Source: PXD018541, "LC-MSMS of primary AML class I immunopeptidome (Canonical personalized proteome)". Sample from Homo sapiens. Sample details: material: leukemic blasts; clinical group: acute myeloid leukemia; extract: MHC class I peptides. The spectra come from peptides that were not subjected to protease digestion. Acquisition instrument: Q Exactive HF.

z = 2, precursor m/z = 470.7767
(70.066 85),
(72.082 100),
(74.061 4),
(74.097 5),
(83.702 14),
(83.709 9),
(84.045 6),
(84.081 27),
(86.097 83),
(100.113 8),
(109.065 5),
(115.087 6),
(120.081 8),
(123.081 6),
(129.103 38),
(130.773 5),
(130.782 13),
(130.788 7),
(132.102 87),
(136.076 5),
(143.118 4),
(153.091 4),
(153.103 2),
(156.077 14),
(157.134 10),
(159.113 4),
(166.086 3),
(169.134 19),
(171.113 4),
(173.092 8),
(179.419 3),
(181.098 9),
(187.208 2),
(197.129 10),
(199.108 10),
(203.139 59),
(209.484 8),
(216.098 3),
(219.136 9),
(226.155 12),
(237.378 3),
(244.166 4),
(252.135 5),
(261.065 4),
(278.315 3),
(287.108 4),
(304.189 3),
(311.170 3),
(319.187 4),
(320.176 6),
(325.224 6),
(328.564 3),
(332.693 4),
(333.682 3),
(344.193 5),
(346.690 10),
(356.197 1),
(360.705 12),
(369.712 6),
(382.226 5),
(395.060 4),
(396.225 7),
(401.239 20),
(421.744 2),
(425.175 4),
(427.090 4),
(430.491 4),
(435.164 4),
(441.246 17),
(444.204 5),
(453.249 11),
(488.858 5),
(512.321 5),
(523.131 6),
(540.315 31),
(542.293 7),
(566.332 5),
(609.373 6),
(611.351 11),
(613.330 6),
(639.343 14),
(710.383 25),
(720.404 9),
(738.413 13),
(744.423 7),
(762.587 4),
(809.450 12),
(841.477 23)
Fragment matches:
y1 +L	132.102
y2 +A	203.139
y3 +T	304.189
y4 +P	401.239
y8	744.423
y9 +P	841.477
b2 +VP	197.129
b3 +K	325.224
b6 +SGA	540.315
b7^2 +P	319.187
b8 +T	738.413
b8^2	369.712
b9 +A	809.450
b8-H2O	720.404
b8-H2O^2	360.705
b9-H2O^2	396.225
a2	169.134
a6	512.321
PT-CO internal	171.113
TA internal	173.092
PT-H2O internal	181.098
PT internal	199.108
SGA internal	216.098
PK internal	226.155
KSGA internal	344.193
PKSGA internal	441.246
imm. P	70.066
imm. V	72.082
imm. T	74.061
imm. K-NH3	84.081
imm. L/I	86.097
Peptide: VPKSGAPTAL 0.99
Formula: C42H73N11O13; Explained intensity: 65%; Bond coverage: 7 of 9; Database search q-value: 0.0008; Taxon: Homo sapiens